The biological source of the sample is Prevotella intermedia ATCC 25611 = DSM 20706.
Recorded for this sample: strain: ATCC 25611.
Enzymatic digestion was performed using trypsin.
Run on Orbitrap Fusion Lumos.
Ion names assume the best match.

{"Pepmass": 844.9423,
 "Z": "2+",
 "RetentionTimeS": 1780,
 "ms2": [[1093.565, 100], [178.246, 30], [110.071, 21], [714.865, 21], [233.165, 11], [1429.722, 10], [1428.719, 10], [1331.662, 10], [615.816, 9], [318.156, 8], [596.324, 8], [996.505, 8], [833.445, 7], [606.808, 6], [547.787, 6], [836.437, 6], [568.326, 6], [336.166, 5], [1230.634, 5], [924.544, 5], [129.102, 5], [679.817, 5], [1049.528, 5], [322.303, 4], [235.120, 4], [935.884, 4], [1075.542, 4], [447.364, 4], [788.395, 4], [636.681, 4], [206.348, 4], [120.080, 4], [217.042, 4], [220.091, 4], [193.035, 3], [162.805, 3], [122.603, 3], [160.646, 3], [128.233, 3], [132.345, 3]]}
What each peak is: 833.445: y_8, 996.505: y_9 +Y, 1093.565: y_10 +P, 1230.634: y_11 +H, 615.816: y_11^2, 1331.662: y_12 +T, 1428.719: y_13 +P, 714.865: y_13^2, 788.395: y_14^2 +F, 596.324: b_5, 1075.542: y_10-H2O, 606.808: y_11-H2O^2, 233.165: a_2, 568.326: a_5, 836.437: p-NH3^2, 235.120: internal-HP, 318.156: internal-PTH-H2O, 336.166: internal-PTH, 110.071: imm(H), 120.080: imm(F), 1429.722: y_13+i
First choice: LFPTHPYGTQTTIGR
Certainty: 99%
Mods: none
Formula: C77H117N21O22
Theoretical neutral mass: 1687.8682 Da
Mass error: +1.1 ppm
Backbone bonds with an ion: 7 of 14
Residues whose order the peaks leave open: G8-R15